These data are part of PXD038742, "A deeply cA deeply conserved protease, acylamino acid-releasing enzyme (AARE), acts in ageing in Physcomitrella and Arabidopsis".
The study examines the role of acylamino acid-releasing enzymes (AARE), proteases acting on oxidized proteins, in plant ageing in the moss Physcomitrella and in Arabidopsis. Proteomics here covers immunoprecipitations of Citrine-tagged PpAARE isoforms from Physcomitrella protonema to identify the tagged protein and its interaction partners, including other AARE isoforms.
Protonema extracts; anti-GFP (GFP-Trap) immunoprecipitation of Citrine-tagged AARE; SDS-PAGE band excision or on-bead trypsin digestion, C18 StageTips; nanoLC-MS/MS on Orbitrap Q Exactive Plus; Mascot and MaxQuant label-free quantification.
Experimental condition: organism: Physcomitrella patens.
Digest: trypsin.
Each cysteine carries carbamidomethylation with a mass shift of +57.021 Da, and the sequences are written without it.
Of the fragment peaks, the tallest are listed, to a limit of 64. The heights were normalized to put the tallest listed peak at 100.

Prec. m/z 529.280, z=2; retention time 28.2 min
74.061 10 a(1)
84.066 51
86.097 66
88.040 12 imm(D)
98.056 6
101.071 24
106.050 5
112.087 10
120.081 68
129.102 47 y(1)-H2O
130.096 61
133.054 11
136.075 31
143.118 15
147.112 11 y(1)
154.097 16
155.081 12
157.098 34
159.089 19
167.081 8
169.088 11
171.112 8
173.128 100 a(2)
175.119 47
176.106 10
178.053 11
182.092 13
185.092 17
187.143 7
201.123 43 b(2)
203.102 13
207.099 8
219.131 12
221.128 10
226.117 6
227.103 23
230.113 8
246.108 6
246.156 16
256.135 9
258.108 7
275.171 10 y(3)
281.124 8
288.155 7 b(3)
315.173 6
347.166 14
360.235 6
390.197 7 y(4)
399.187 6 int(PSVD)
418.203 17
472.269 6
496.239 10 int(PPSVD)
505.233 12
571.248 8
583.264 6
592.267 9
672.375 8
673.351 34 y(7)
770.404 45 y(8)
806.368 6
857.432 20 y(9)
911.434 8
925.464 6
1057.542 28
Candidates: {"TVSPPSVDAGK": "almost certain"}
Calculated mass: 1056.5451 Da | Explained intensity: 30% | Backbone bonds with an ion: 6 of 10 | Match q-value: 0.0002 | Residues the ladder does not order: T1-V2, P5-V7, A9-G10